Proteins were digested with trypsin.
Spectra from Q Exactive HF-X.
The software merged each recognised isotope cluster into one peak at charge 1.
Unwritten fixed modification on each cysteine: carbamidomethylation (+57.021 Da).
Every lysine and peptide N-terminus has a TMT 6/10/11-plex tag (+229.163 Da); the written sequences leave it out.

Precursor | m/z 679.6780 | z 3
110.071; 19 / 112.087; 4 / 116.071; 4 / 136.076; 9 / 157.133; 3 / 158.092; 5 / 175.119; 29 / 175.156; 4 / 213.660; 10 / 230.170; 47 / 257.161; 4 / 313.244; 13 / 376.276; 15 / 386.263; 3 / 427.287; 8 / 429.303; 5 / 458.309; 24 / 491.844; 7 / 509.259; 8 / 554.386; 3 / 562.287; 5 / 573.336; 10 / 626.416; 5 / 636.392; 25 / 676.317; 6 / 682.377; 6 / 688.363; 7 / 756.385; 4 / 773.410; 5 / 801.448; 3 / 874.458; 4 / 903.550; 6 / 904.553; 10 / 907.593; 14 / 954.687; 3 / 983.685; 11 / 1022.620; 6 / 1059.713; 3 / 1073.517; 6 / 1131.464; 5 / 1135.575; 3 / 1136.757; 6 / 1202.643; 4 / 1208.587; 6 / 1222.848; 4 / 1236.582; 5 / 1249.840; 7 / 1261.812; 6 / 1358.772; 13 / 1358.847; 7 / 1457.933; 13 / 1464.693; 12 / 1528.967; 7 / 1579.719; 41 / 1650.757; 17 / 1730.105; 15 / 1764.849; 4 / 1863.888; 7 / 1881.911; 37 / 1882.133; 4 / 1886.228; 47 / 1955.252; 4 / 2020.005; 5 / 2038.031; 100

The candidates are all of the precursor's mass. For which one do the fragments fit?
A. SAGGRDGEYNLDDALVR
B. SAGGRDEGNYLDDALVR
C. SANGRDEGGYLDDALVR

Option B: SAGGRDEGNYLDDALVR. Matched b and y ions per candidate: 10 for A, 12 for B and 10 for C.

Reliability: high
Interpreted peaks: 112.087 = imm(R-NH3), 136.076 = imm(Y), 158.092 = y1-NH3, 175.119 = y1, 230.170 = intact tag, 257.161 = y2-NH3, 458.309 = y4, 573.336 = y5, 688.363 = y6, 756.385 = b6-NH3, 773.410 = b6, 801.448 = y7, 1073.517 = b9, 1135.575 = y10, 1208.587 = a10, 1236.582 = b10, 1464.693 = b12, 1579.719 = b13, 1650.757 = b14